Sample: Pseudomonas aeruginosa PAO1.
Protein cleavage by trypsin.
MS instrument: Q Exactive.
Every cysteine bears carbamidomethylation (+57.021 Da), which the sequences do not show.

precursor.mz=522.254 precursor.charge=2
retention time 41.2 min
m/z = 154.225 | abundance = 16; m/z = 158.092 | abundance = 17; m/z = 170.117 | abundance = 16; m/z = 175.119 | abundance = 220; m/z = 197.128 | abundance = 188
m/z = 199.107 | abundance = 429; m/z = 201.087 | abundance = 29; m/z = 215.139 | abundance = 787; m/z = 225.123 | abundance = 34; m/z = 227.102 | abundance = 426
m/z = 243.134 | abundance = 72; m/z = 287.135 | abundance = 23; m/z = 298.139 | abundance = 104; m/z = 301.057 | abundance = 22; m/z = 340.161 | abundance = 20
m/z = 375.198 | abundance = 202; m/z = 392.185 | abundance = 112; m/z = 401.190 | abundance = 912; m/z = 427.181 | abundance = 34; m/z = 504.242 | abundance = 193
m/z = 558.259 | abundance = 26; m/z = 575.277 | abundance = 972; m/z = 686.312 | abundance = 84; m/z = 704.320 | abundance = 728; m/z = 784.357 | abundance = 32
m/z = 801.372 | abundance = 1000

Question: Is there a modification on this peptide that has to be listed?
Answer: No modification to report.

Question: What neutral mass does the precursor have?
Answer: By the relation M = (m/z − 1.00728) × 2, M is 1042.493 Da.

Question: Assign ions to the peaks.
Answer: 175.119 is y1 | 375.198 is y3 | 504.242 is y4 | 575.277 is y5 | 704.320 is y6 | 801.372 is y7 | 401.190 is y7^2 | 243.134 is b2 | 158.092 is y1-NH3 | 287.135 is y2-NH3 | 686.312 is y6-H2O | 392.185 is y7-H2O^2 | 225.123 is b2-H2O | 215.139 is a2 | 199.107 is internal PE-CO | 201.087 is internal EA | 227.102 is internal PE | 298.139 is internal PEA | 427.181 is internal PEAE

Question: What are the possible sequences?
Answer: ELPEAEAER
Estimated probability: 99%
Other contenders: none found

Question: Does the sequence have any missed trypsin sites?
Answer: No, none.